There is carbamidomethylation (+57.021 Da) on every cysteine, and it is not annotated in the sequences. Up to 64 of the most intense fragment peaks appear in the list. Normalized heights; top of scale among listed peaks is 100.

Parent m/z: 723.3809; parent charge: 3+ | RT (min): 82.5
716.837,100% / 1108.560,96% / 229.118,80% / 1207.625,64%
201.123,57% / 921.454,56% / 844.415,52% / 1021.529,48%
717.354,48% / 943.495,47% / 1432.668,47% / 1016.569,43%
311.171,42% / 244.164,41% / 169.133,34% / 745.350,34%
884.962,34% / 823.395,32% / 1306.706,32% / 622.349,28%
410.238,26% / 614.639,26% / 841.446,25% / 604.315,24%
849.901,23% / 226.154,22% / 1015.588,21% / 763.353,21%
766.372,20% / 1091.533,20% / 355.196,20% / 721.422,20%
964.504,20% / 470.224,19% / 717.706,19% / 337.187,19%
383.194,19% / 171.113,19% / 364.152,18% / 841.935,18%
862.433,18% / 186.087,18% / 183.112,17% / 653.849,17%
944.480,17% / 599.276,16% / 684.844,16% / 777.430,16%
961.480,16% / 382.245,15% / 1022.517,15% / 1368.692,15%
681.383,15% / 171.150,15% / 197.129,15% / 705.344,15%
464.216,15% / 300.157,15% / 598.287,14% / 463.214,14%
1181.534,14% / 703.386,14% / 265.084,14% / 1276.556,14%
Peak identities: {"244.164": "y2 +PK", "622.349": "y5 +SYK", "721.422": "y6 +V", "964.504": "y8 +NE", "1021.529": "y9 +G", "1108.560": "y10 +S", "1207.625": "y11 +V", "604.315": "y11^2", "1306.706": "y12 +V", "653.849": "y12^2", "703.386": "y13^2 +V", "841.446": "y15^2 +EF", "884.962": "y16^2 +S", "186.087": "b2 +QG", "763.353": "b7", "862.433": "b8 +V", "961.480": "b9 +V", "226.154": "y2-H2O", "1091.533": "y10-NH3", "383.194": "b4-NH3", "470.224": "b5-NH3", "598.287": "b6-H2O", "599.276": "b6-NH3", "745.350": "b7-H2O", "844.415": "b8-H2O", "943.495": "b9-H2O", "944.480": "b9-NH3", "717.706": "precursor-NH3^3", "183.112": "int LS-H2O", "201.123": "int LS", "229.118": "int EV", "364.152": "int SEF", "463.214": "int SEFV"}
Hits: {"QGTLSEFVVVSGNEVSYKPK": 0.99}
Modified residues: none
Precursor error: +2.2 ppm
Share of listed intensity explained: 56%
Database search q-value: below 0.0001
Protein match: NAD(P)H oxidoreductase RTN4IP1, mitochondrial (Rtn4ip1, G3GXJ0)
Protein positions: 153-172
Measured neutral mass: 2167.121 Da
Residues whose order the peaks leave open: Q1-G2, T3-L4, E6-F7, N13-E14, S16-K18, P19-K20

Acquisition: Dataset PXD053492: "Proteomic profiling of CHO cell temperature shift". Species of origin: Cricetulus griseus. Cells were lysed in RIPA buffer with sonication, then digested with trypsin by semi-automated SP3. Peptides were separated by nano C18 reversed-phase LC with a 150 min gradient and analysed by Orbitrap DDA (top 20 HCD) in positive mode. Sample details: strain: CHO-K1 (monoclonal antibody producing); material: cells; medium: SFM-II; treatment: temperature shift to 31 °C. For digestion, trypsin was used. Run on Orbitrap Eclipse, fragmented with HCD.